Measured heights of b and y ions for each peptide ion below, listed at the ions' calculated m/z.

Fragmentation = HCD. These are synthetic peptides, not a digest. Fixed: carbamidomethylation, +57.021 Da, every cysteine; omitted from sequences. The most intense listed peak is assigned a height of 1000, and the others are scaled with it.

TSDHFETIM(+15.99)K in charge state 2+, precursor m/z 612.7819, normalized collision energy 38
147.113 = 817 "y1"; 189.087 = 146 "b2"
294.148 = 963 "y2"; 359.146 = 61 "b6^2+"
407.232 = 110 "y3"; 409.669 = 85 "b7^2+"
441.173 = 939 "b4"; 461.229 = 159 "y7^2+"
508.280 = 110 "y4"; 588.241 = 841 "b5"
637.323 = 98 "y5"; 717.284 = 1000 "b6"
784.391 = 195 "y6"; 818.332 = 939 "b7"
931.416 = 195 "b8"; 1078.451 = 49 "b9"

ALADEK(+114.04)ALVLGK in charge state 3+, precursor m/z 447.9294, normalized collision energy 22
147.113 = 70 "y1"; 185.128 = 240 "b2"
204.134 = 120 "y2"; 208.647 = 20 "y4^2+"
256.166 = 30 "b3"; 265.189 = 10 "y5^2+"
317.218 = 180 "y3"; 371.193 = 20 "b4"
371.690 = 20 "b6^2+"; 407.209 = 10 "b7^2+"
416.287 = 190 "y4"; 421.777 = 30 "y7^2+"
463.751 = 20 "b8^2+"; 486.298 = 60 "y8^2+"
500.235 = 20 "b5"; 529.371 = 120 "y5"
543.811 = 90 "y9^2+"; 579.330 = 1000 "y10^2+"
600.408 = 140 "y6"; 635.872 = 130 "y11^2+"
742.373 = 80 "b6"; 813.410 = 60 "b7"
926.494 = 40 "b8"; 1025.563 = 20 "b9"

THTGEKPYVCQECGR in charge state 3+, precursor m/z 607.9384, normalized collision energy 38
175.119 = 60 "y1"; 232.140 = 60 "y2"
239.114 = 1000 "b2"; 340.162 = 90 "b3"
376.190 = 10 "b7^2+"; 392.171 = 190 "y3"
397.183 = 20 "b4"; 405.155 = 30 "y6^2+"
457.722 = 10 "b8^2+"; 521.214 = 170 "y4"
526.226 = 60 "b5"; 584.747 = 80 "y9^2+"
648.795 = 60 "y10^2+"; 649.272 = 240 "y5"
654.321 = 30 "b6"; 741.827 = 20 "y12^2+"
809.303 = 580 "y6"; 908.371 = 280 "y7"
1071.435 = 150 "y8"; 1168.487 = 600 "y9"
1296.582 = 20 "y10"

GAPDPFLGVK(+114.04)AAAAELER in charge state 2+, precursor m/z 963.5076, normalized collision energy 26
175.119 = 30 "y1"; 341.146 = 20 "b4"
417.246 = 30 "y3"; 438.198 = 20 "b5"
546.288 = 30 "y4"; 585.267 = 50 "b6"
617.325 = 50 "y5"; 671.378 = 30 "y12^2+"
688.362 = 70 "y6"; 698.351 = 170 "b7"
755.372 = 20 "b8"; 759.400 = 80 "y7"
793.438 = 800 "y14^2+"; 830.437 = 120 "y8"
854.441 = 70 "b9"; 899.478 = 1000 "y16^2+"
934.997 = 50 "y17^2+"; 1072.575 = 180 "y9"
1096.579 = 60 "b10"; 1167.616 = 40 "b11"
1171.643 = 60 "y10"; 1228.664 = 400 "y11"
1238.653 = 30 "b12"; 1309.690 = 20 "b13"
1341.749 = 100 "y12"; 1488.817 = 10 "y13"
1585.870 = 50 "y14"; 1700.897 = 20 "y15"
1751.896 = 10 "b17"

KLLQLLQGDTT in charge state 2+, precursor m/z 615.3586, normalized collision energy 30
120.066 = 900 "y1"; 221.113 = 880 "y2"
242.186 = 210 "b2"; 298.710 = 20 "b5^2+"
355.270 = 320 "b3"; 393.162 = 70 "y4"
419.281 = 50 "b7^2+"; 447.792 = 40 "b8^2+"
483.329 = 310 "b4"; 505.306 = 30 "b9^2+"
521.220 = 360 "y5"; 555.830 = 310 "b10^2+"
596.413 = 720 "b5"; 634.304 = 190 "y6"
709.497 = 930 "b6"; 747.388 = 70 "y7"
837.556 = 660 "b7"; 875.447 = 40 "y8"
894.577 = 200 "b8"; 1009.604 = 1000 "b9"
1110.652 = 260 "b10"

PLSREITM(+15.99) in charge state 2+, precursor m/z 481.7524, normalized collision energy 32
166.053 = 830 "y1"; 211.144 = 180 "b2"
267.101 = 410 "y2"; 292.164 = 120 "b5^2+"
298.176 = 20 "b3"; 348.706 = 100 "b6^2+"
380.185 = 10 "y3"; 399.229 = 80 "b7^2+"
454.277 = 60 "b4"; 583.320 = 320 "b5"
665.329 = 50 "y5"; 696.404 = 390 "b6"
752.361 = 1000 "y6"; 797.452 = 270 "b7"
865.445 = 740 "y7"

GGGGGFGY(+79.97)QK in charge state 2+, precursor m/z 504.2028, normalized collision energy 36
115.050 = 220 "b2"; 147.113 = 100 "y1"
172.072 = 180 "b3"; 229.093 = 100 "b4"
275.171 = 100 "y2"; 286.115 = 60 "b5"
361.649 = 170 "y5^2+"; 418.671 = 20 "y7^2+"
518.201 = 170 "y3"; 575.223 = 1000 "y4"
722.291 = 250 "y5"; 779.312 = 200 "y6"
836.334 = 110 "y7"; 893.355 = 60 "y8"

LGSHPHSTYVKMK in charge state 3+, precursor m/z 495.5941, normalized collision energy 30
147.113 = 140 "y1"; 171.113 = 100 "b2"
258.145 = 20 "b3"; 278.153 = 190 "y2"
315.161 = 100 "b6^2+"; 334.694 = 20 "y5^2+"
358.677 = 50 "b7^2+"; 385.217 = 20 "y6^2+"
395.204 = 80 "b4"; 406.248 = 110 "y3"
409.201 = 20 "b8^2+"; 428.733 = 50 "y7^2+"
490.733 = 10 "b9^2+"; 497.263 = 140 "y8^2+"
505.317 = 80 "y4"; 545.789 = 300 "y9^2+"
614.319 = 120 "y10^2+"; 629.315 = 70 "b6"
657.835 = 140 "y11^2+"; 668.380 = 130 "y5"
669.835 = 50 "b12^2+"; 686.346 = 1000 "y12^2+"
769.428 = 80 "y6"; 817.395 = 20 "b8"
856.460 = 140 "y7"; 980.458 = 30 "b9"
993.519 = 60 "y8"; 1079.527 = 50 "b10"
1090.571 = 280 "y9"

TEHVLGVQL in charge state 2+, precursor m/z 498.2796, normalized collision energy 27
132.102 = 390 "y1"; 260.160 = 190 "y2"
368.156 = 140 "b3"; 368.703 = 110 "b7^2+"
432.732 = 50 "b8^2+"; 467.225 = 280 "b4"
580.309 = 250 "b5"; 637.330 = 680 "b6"
736.399 = 1000 "b7"; 864.457 = 260 "b8"

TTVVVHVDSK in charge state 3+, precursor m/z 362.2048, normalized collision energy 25
147.113 = 100 "y1"; 203.103 = 390 "b2"
234.145 = 1000 "y2"; 293.153 = 190 "y5^2+"
342.687 = 370 "y6^2+"; 349.172 = 130 "y3"
392.222 = 590 "y7^2+"; 401.239 = 20 "b4"
441.756 = 720 "y8^2+"; 448.240 = 270 "y4"
492.280 = 270 "y9^2+"; 585.299 = 530 "y5"
684.367 = 750 "y6"; 783.436 = 440 "y7"

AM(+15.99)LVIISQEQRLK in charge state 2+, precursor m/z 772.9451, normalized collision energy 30
147.113 = 88 "y1"; 219.080 = 618 "b2"
260.197 = 118 "y2"; 332.164 = 853 "b3"
416.298 = 29 "y3"; 431.232 = 500 "b4"
501.291 = 59 "y8^2+"; 544.316 = 177 "b5"
557.833 = 147 "y9^2+"; 607.367 = 118 "y10^2+"
657.400 = 59 "b6"; 663.909 = 206 "y11^2+"
673.399 = 118 "y5"; 737.427 = 29 "y12^2+"
801.458 = 147 "y6"; 888.490 = 824 "y7"
1001.574 = 912 "y8"; 1114.658 = 1000 "y9"
1213.726 = 265 "y10"; 1326.810 = 206 "y11"